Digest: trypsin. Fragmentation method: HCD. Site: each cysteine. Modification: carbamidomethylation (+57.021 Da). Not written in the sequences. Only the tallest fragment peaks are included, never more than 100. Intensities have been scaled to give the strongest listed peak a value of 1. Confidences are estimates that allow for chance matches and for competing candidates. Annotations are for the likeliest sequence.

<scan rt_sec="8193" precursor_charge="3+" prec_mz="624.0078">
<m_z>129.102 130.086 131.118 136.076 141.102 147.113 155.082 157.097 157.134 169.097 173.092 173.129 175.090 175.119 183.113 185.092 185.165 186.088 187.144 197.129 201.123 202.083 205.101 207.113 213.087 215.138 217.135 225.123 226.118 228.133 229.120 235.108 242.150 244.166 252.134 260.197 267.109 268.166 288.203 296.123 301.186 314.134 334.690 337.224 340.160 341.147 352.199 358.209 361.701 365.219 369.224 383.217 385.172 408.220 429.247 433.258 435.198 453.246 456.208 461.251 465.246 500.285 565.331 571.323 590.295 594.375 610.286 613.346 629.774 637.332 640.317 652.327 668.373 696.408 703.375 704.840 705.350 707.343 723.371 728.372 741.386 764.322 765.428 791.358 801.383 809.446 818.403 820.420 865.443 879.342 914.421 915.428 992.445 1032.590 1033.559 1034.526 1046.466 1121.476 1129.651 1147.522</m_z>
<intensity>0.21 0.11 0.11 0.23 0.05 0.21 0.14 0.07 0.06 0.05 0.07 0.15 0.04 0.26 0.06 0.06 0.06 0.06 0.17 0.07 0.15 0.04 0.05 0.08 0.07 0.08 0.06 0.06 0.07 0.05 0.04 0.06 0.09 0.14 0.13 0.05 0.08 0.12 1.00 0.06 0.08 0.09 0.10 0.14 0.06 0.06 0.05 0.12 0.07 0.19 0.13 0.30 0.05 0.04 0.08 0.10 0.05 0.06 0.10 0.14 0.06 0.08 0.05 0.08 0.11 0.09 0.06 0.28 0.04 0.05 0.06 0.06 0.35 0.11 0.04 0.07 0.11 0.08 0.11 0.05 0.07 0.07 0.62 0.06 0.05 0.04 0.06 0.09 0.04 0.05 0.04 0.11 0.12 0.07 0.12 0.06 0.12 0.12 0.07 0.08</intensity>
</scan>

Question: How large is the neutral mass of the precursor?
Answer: That works out to 1869.002 Da: (m/z − 1.00728) × 3.

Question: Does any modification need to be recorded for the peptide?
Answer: Modifications to report: none.

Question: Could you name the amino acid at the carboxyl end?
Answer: The residue is lysine (K).

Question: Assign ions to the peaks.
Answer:
- 765.428: y9+
- 668.373: y8+
- 383.217: y9++
- 147.113: y1+
- 129.102: y1-H2O+
- 365.219: b4-H2O+
- 155.082: b2-H2O+
- 252.134: int(PPG)
- 358.209: y4+
- 268.166: b3-H2O+
- 723.371: b8-H2O+
- 130.086: y1-NH3+
- 456.208: int(PDTAA)
- 334.690: y8++
- 820.420: b9-H2O+
- 314.134: int(PDT)
- 500.285: y6+
- 571.323: y7+
- 429.247: y5+
- 301.186: y3+
- 1129.651: y13+
- 226.118: int(AGP)
- 1032.590: y12+
- 741.386: b8+
- 173.092: b2+
- 296.123: int(PDT-H2O)
- 465.246: int(PPAAAG)
- 652.327: b7-H2O+
- 385.172: int(PDTA)
- 565.331: y13++

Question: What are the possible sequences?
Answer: ATLPDTAAPPGLPPAAAGPGK
Probability correct: 0.98
Lower-ranked matches: nothing close